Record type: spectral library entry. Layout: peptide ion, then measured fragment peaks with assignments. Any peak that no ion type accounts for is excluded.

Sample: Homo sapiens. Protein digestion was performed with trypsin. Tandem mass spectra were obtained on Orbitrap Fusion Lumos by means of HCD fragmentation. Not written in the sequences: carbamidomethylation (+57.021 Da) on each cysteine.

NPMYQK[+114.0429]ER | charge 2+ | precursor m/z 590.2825
343.144=189 b3
533.263=639 y7 2+
674.363=302 y4
837.424=999 y5
968.468=341 y6
Assignment confidence: 0.99

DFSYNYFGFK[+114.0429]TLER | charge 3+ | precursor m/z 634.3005
175.119=102 y1
223.108=121 SY-CO internal
235.107=999 a2
250.120=100 YN-CO internal
251.102=61 SY internal
263.103=154 b2
278.113=113 YN internal
365.145=125 SYN internal
518.294=216 y4
556.293=93 y8 2+
760.430=130 y5
907.503=75 y6
964.520=563 y7
1111.589=515 y8
1274.646=187 y9
Assignment confidence: 0.99

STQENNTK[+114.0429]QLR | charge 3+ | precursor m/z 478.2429
161.092=403 a2
171.076=237 b2-H2O
175.118=360 y1
230.112=222 TQ internal
288.203=526 y2
416.263=999 y3
613.816=456 y9-H2O 2+
658.399=480 y4
759.441=418 y5
987.530=265 y7
988.539=271 y7 13C
Assignment confidence: 0.99

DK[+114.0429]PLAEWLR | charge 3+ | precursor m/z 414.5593
158.092=324 y1-NH3
159.091=400 imm(W)
175.120=716 y1
288.205=555 y2
474.285=865 y3
585.314=382 y4-H2O
603.326=999 y4
674.366=935 y5
Assignment confidence: 0.99

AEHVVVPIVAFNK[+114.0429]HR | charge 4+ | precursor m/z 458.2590
171.112=302 VA internal
175.118=592 y1
183.149=788 PI-CO internal
185.164=223 IV-CO internal
211.143=396 PI internal
213.160=141 IV internal
310.213=166 VPI internal
312.177=208 y2
338.147=670 b3
399.231=385 y9 3+
408.218=454 y5 2+
437.216=687 b4
443.738=468 y6 2+
493.272=648 y7 2+
536.285=999 b5
549.808=165 y8 2+
598.335=207 y9 2+
598.837=271 y9 2+ 13C
635.352=776 b6
668.358=516 y4
798.407=232 y5-NH3
815.432=625 y5
886.461=789 y6
985.536=583 y7
Assignment confidence: 0.99